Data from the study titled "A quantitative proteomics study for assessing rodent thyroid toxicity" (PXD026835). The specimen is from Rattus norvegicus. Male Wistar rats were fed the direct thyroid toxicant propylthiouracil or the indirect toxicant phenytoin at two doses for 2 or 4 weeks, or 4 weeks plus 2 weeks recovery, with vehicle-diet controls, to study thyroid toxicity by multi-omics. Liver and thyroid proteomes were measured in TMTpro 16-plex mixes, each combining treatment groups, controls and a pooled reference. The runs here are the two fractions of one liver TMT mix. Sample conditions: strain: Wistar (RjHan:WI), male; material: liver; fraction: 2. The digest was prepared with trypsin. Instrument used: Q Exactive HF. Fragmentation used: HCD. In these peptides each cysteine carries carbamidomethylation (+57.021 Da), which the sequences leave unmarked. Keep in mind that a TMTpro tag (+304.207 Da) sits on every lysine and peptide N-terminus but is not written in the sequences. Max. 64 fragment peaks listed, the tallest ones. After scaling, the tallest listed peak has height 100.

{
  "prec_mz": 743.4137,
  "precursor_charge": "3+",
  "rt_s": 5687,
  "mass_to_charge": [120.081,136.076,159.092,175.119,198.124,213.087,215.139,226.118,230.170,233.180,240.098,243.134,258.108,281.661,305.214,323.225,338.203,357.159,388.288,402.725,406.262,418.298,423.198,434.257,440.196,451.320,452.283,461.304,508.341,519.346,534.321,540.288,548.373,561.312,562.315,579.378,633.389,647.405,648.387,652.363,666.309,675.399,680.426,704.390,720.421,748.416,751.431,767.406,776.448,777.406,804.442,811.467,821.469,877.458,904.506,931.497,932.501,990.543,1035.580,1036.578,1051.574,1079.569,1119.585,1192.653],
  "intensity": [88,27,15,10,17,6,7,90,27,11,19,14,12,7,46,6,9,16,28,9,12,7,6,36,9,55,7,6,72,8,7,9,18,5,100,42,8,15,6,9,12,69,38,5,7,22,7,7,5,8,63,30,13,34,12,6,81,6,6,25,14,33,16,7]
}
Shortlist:
* EQIEQFIPQMTAGK, 0.99
Calculated mass: 2227.2168 Da
Backbone bonds with an ion: 12 of 13
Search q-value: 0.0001
From protein: Long-chain specific acyl-CoA dehydrogenase, mitochondrial (Acadl, P15650)
Organism: Rattus norvegicus
Precursor neutral mass: 2227.219 Da
Order not fixed by the main ion series: P8-Q9
Ion assignments:
ion	m/z
imm(F)	120.081
internal-PQ-CO	198.124
internal-IE-CO	215.139
internal-PQ	226.118
internal-EQ-H2O	240.098
internal-IE	243.134
internal-EQ	258.108
cleaved tag	305.214
internal-PQM	357.159
a1	406.262
b1	434.257
y1	451.320
y2	508.341
a2	534.321
b2	562.315
y3	579.378
a3	647.405
b3	675.399
y4	680.426
y10-NH3^2	704.390
a4	776.448
b4	804.442
y5	811.467
a5	904.506
b5	932.501
y7	1036.578
a6	1051.574
b6	1079.569
b7	1192.653